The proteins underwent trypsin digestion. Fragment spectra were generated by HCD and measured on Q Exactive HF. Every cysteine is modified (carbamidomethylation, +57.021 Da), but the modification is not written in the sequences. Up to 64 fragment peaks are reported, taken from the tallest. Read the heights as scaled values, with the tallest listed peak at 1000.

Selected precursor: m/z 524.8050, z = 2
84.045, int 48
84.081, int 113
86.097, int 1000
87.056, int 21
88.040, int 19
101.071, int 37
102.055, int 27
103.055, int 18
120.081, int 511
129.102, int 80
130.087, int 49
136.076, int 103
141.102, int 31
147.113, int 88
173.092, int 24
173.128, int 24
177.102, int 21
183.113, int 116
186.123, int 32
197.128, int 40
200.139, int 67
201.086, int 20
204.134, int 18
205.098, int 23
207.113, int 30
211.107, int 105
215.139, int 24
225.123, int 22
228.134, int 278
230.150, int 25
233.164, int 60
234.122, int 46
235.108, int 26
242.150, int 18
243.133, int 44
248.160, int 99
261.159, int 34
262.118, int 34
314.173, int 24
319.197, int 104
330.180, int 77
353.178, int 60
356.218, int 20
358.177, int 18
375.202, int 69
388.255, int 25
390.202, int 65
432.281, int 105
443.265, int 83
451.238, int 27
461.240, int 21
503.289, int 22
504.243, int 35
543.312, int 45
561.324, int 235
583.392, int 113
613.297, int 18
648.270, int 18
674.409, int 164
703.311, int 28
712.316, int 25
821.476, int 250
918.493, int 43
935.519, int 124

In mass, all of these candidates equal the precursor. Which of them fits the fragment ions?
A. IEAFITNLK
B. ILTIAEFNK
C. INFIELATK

C, INFIELATK. The counts of b and y ions that match are 5 for A, 3 for B and 10 for C.

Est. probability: 99%
Peak labels: 84.05 [Imm-E-H2O], 84.08 [Imm-K-NH3], 86.10 [Imm-L/I], 87.06 [Imm-N], 102.06 [Imm-E], 120.08 [Imm-F], 129.10 [y1-H2O], 130.09 [y1-NH3], 147.11 [y1], 173.09 [internal AT], 200.14 [a2], 211.11 [b2-NH3], 215.14 [internal IE-CO], 225.12 [internal IE-H2O], 228.13 [b2], 230.15 [y2-H2O], 233.16 [internal FI-CO], 234.12 [internal NF-CO], 243.13 [internal IE], 248.16 [y2], 261.16 [internal FI], 262.12 [internal NF], 314.17 [internal ELA], 319.20 [y3], 356.22 [internal IEL], 358.18 [b3-NH3], 375.20 [b3], 390.20 [internal FIE], 432.28 [y4], 503.29 [internal FIEL], 504.24 [internal NFIE], 543.31 [y5-H2O], 561.32 [y5], 674.41 [y6], 821.48 [y7], 918.49 [y8-NH3], 935.52 [y8]